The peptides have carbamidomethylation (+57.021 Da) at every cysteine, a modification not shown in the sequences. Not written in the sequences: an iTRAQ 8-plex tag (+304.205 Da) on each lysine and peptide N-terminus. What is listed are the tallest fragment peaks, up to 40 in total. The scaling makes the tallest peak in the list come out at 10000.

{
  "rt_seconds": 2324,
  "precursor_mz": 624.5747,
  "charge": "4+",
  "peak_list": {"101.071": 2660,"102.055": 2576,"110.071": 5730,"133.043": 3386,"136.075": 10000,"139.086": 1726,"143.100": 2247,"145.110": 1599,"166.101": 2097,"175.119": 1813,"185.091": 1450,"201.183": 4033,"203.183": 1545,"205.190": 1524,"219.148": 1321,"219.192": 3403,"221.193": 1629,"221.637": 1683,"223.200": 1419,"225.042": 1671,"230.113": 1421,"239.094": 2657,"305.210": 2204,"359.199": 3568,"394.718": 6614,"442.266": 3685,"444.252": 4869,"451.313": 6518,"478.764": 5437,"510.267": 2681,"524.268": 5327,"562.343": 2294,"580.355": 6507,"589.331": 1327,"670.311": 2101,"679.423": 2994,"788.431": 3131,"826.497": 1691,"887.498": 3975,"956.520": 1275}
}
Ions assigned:
mz,ion
451.313,y1
580.355,y2
679.423,y3
826.497,y4
442.266,b1
221.637,b1++
589.331,b2
359.199,b4++
788.431,b5
394.718,b5++
887.498,b6
444.252,b6++
524.268,b7++
670.311,b9++
562.343,y2-H2O
230.113,int TQ
101.071,imm. Q
102.055,imm. E
110.071,imm. H
133.043,imm. C(cam)
136.075,imm. Y
305.210,cleaved tag
ID: HFAGAVCYETTQFVEK
Estimated probability: 0.99
Other candidates: none
Modified residues: only the fixed ones
Calculated mass: 2494.2776 Da
Precursor mass error: -3.2 ppm
Intensity explained: 68%
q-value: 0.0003
Order not shown by the fragments: A3-G4, Y8-E9, T10-Q12

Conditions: The peptides come from proteins digested with trypsin. The experiment used Q Exactive as its mass spectrometer.